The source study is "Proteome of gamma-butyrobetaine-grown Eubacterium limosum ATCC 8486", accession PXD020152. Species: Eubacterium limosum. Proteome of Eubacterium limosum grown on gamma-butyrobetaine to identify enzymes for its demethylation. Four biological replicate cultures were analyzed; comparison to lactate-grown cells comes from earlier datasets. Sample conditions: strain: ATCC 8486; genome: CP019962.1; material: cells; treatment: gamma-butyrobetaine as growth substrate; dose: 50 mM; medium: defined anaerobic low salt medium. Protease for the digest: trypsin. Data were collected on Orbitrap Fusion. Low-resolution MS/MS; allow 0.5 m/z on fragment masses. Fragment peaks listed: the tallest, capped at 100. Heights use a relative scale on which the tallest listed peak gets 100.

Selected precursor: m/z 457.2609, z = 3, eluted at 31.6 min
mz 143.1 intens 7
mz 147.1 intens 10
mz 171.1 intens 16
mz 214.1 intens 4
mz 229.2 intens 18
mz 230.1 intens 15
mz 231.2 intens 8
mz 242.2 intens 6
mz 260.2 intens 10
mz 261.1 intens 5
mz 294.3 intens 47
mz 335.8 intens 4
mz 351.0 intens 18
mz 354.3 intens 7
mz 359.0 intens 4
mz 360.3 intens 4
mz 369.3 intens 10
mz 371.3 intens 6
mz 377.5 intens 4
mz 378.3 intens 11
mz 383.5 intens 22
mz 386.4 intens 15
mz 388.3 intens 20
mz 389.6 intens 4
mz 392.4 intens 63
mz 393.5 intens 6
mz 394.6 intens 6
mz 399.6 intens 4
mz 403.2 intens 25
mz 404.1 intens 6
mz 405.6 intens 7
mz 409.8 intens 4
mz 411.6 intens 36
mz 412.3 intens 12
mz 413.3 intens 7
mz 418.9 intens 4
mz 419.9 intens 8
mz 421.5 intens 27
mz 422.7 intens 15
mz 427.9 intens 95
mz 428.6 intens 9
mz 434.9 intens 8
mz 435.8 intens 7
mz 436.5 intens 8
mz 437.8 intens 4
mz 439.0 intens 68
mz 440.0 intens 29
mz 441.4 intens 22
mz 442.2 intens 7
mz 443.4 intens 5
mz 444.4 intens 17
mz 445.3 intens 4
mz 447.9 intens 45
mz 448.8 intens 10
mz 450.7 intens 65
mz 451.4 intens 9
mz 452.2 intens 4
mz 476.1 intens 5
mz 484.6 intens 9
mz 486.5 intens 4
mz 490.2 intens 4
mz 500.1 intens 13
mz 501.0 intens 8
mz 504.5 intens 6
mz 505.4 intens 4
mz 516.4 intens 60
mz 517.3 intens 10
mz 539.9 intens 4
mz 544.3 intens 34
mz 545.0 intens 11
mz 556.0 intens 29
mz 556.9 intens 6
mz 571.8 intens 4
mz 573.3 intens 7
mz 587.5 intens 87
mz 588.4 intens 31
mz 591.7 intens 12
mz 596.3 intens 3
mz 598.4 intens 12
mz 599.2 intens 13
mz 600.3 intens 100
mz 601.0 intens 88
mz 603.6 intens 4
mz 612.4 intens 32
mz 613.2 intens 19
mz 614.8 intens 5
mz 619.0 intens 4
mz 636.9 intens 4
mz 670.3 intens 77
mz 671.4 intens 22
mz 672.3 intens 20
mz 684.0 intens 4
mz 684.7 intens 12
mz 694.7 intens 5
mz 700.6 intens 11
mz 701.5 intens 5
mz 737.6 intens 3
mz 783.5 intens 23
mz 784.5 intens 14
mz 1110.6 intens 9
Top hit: AVAELDALAQQIK
Certainty: 99%
Modified residues: none | Elemental formula: C60H104N16O20 | Theoretical neutral mass: 1368.7613 Da | Error: -0.3 ppm | Matched intensity: 49% | Backbone bonds with an ion: 8 of 12 | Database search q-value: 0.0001 | Order not shown by the fragments: A1-V2, A3-D6
Assigned peaks: 600.3 y11++ | 427.9 b9++ | 587.5 y5+ | 670.3 b7+ | 392.4 b8++ | 516.4 y4+ | 294.3 y5++ | 612.4 b12++ | 588.4 y5+ 13C | 556.0 b11++ or y10-H2O++ | 783.5 b8+ | 383.5 b8-H2O++ | 671.4 b7+ 13C | 388.3 y3+ | 351.0 y6++ | 171.1 b2+ | 386.4 y7++ | 784.5 b8+ 13C | 599.2 b6+ | 700.6 y6+ | 517.3 y4+ 13C | 147.1 y1+ | 260.2 y2+ | 451.4 p-H2O+++ | 1110.6 b11+ | 434.9 y8-H2O++ | 143.1 a2+ | 701.5 y6+ 13C | 335.8 b7++ | 214.1 a3+